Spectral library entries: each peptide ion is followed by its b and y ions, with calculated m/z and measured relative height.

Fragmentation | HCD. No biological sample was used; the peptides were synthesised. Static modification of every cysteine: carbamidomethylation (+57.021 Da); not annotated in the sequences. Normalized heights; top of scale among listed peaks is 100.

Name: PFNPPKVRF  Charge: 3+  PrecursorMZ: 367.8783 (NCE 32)
166.086 2 y1
245.128 18 b2
322.187 7 y2
323.705 30 y5++
359.171 40 b3
372.232 89 y6++
421.256 38 y3
429.253 12 y7++
456.224 13 b4
502.787 4 y8++
549.351 33 y4
646.404 100 y5
743.456 86 y6
857.499 5 y7

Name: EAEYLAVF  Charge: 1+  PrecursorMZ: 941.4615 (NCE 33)
166.086 3 y1
201.087 52 b2
265.155 12 y2
330.130 100 b3
493.193 38 b4
606.277 39 b5
677.314 38 b6
776.383 3 b7

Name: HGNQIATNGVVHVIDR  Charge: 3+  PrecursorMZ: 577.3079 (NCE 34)
175.119 83 y1
195.088 49 b2
219.098 4 b4++
275.640 17 b5++
290.146 12 y2
309.131 11 b3
311.159 13 b6++
320.182 90 y5++
361.683 8 b7++
369.716 27 y6++
403.230 54 y3
418.704 2 b8++
419.251 4 y7++
437.189 70 b4
447.215 61 b9++
447.761 7 y8++
496.749 2 b10++
502.298 84 y4
504.783 6 y9++
550.273 40 b5
555.307 8 y10++
590.825 7 y11++
614.813 7 b12++
621.310 33 b6
639.357 100 y5
647.367 2 y12++
664.347 2 b13++
722.358 9 b7
738.426 72 y6
778.402 2 b15++
796.929 2 y15++
836.401 4 b8
837.494 6 y7
893.422 32 b9
894.516 15 y8
992.491 17 b10
1008.559 15 y9
1091.559 11 b11
1109.606 14 y10
1180.643 15 y11
1293.727 3 y12

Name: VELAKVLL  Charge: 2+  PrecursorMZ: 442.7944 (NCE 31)
132.102 29 y1
229.118 100 b2
245.186 14 y2
472.349 14 y4
541.334 21 b5
543.386 29 y5
640.403 15 b6
656.471 27 y6
785.513 20 y7

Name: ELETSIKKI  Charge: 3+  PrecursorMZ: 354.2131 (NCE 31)
132.102 45 y1
243.134 16 b2
251.192 5 y4++
260.197 98 y2
294.708 47 y5++
345.231 45 y6++
388.292 100 y3
409.753 19 y7++
466.295 3 y8++
501.376 28 y4
588.408 53 y5
689.456 17 y6
818.498 5 y7